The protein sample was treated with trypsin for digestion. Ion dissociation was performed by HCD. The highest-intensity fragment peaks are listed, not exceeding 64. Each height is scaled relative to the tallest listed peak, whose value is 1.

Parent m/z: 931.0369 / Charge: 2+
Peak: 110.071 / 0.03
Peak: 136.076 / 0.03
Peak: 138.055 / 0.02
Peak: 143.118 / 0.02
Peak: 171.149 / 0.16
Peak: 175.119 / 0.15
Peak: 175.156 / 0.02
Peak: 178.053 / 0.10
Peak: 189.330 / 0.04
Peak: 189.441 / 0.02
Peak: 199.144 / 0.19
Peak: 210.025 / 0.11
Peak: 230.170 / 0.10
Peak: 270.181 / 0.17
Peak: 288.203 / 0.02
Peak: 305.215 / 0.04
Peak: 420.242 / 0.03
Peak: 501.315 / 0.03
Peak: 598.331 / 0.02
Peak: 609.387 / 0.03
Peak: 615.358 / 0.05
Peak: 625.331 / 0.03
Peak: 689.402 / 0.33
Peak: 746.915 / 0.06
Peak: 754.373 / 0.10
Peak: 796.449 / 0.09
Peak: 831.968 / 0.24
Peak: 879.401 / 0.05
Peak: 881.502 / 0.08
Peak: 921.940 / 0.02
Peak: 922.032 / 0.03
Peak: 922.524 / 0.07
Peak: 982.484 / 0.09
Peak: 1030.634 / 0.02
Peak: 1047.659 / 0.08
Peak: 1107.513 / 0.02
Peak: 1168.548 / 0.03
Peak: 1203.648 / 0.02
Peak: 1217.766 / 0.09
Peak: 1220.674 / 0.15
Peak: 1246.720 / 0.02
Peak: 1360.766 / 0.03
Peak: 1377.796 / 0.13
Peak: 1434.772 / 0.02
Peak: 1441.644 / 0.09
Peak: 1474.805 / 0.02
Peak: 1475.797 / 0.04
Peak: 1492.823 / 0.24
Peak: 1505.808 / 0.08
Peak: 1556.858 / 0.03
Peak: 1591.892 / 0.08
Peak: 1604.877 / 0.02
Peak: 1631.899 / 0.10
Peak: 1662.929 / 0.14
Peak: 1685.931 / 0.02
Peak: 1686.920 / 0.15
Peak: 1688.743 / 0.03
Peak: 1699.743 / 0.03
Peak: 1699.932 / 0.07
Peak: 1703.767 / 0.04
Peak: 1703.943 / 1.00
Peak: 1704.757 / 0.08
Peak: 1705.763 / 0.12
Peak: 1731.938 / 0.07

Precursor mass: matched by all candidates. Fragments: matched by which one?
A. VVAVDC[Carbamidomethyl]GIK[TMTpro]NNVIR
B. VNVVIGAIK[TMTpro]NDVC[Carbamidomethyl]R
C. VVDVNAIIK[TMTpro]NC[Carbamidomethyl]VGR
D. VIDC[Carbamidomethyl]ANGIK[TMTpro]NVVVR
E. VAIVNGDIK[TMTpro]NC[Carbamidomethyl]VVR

Answer: A
The matched b and y ions number 21 for A, 3 for B, 7 for C, 3 for D and 3 for E.

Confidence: very strong, 99%
Matched peaks:
171.149,a2
175.119,y1
199.144,b2
270.181,b3
288.203,y2
305.215,tag ion
501.315,y4
598.331,y5-NH3
609.387,y8++
615.358,y5
689.402,y9++
746.915,y10++
796.449,y11++
831.968,y12++
881.502,y13++
922.032,parent-H2O++
922.524,parent-NH3++
1030.634,y6-NH3
1047.659,y6
1217.766,y8
1246.720,b9
1360.766,b10
1377.796,y9
1474.805,b11
1475.797,y10-NH3
1492.823,y10
1591.892,y11
1662.929,y12